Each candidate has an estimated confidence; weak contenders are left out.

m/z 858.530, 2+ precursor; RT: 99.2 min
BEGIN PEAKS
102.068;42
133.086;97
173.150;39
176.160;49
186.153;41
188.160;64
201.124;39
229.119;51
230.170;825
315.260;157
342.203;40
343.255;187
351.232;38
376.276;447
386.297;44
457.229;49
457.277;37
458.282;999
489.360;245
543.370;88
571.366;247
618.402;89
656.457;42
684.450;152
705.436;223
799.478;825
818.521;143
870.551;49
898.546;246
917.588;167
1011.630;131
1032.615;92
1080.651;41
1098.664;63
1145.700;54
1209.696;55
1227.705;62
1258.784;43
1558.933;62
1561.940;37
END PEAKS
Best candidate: [TMT6plex]-LDILDVLSEIK[TMT6plex]
Match confidence: 90%
Formula: C73[13C]8H140N14[15N]2O23 | Explained intensity: 91% | Bonds covered: 10 of 10 | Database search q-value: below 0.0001 | Protein's organism: Mus musculus
Fragment matches: b2 458.282, cleaved tag 230.170, b5 799.478, y1 376.276, b3 571.366, b6 898.546, y2 489.360, y4 705.436, b1 343.255, y6 917.588, a1 315.260, b4 684.450, y5 818.521, b7 1011.630, y7 1032.615, y3 618.402, a3 543.370, b8 1098.664, b9 1227.705, b9-H2O 1209.696, y8 1145.700, DI internal 229.119, DILD internal 457.229, a6 870.551, y9 1258.784, a4 656.457, b8-H2O 1080.651, DIL internal 342.203, LS internal 201.124

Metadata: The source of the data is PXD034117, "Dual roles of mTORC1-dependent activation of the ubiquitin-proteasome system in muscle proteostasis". Taxonomy: Mus musculus. Sample details: material: skeletal muscle. Digestion: trypsin. The experiment used Q Exactive HF as its mass spectrometer.